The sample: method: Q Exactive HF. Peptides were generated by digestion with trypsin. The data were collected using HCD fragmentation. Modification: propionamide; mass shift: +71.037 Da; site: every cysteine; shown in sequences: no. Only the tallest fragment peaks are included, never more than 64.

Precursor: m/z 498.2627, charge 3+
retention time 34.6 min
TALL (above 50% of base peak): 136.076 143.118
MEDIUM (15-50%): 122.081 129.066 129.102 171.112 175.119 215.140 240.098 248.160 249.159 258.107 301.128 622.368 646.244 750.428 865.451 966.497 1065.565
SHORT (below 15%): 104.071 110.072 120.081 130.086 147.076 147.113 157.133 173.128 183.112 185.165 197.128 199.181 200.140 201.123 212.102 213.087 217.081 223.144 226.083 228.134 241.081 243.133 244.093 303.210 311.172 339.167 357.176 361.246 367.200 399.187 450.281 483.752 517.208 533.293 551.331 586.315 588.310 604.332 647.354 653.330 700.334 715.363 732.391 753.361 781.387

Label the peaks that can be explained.
immonium F: 120.081
a2: 143.118
b2: 171.112
y1: 175.119
y2: 303.210
VEQ-H2O internal: 339.167
VEQ internal: 357.176
y6-NH3++: 367.200
y3: 450.281
y8++: 483.752
y4: 551.331
y10-H2O++: 588.310
y5: 622.368
y11-NH3++: 653.330
y6: 750.428
y7: 865.451
y8: 966.497
y9: 1065.565

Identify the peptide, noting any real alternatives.
#1 AVEQVTDQATFKR (almost certain)

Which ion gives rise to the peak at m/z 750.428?
Peak at m/z 750.428, assigned y6: the last 6 residues (QATFKR), charge 1+.

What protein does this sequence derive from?
Thioredoxin domain-containing protein (PANT1444_LOCUS17356, A0A7S0NBC5, Phaeocystis antarctica), residues 27 to 39.

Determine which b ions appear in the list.
b2.

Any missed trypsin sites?
Yes, 1: after K12.